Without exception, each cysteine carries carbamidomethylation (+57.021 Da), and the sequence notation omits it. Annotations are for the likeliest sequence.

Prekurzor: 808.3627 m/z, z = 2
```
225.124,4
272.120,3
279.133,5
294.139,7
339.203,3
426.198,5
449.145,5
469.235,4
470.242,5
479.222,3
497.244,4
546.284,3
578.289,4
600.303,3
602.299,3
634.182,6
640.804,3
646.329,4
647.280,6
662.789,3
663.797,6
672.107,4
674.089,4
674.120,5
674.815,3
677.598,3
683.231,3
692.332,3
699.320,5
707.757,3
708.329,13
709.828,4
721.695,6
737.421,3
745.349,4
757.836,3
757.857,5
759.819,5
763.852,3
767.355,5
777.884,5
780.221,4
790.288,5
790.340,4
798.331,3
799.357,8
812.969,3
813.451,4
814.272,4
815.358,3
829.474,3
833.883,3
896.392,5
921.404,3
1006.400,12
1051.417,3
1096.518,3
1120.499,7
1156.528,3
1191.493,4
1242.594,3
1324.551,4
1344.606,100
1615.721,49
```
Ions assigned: 1006.400 y8, 1344.606 y12, 708.329 y13^2, 272.120 b3, 426.198 b5, 497.244 b6, 663.797 y12-18^2, 699.320 y13-18^2, 479.222 b6-18, 799.357 p-18^2, 1615.721 p, 339.203 internal PGAL
Peptide call: EAAPGALEM[Oxidation]EPAEER
Probability: 0.90
Formula: C66H106N18O27S; Precursor mass error: -5.4 ppm; Explained intensity: 51%; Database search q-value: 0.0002; From protein: HDGF like 1 (Hdgfl1, Q2VPR5); Position in protein: 228-242; Protein's organism: Mus musculus

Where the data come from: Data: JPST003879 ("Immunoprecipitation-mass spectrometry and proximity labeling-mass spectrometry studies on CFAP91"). The sample under study is from Mus musculus. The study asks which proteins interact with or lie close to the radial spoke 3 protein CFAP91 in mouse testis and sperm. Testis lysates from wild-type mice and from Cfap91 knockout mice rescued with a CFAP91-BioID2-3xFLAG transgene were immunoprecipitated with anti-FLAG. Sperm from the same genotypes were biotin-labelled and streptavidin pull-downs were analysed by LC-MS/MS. Conditions of this sample: method: nanoLC-MS/MS, timsTOF Pro. The proteins underwent trypsin digestion.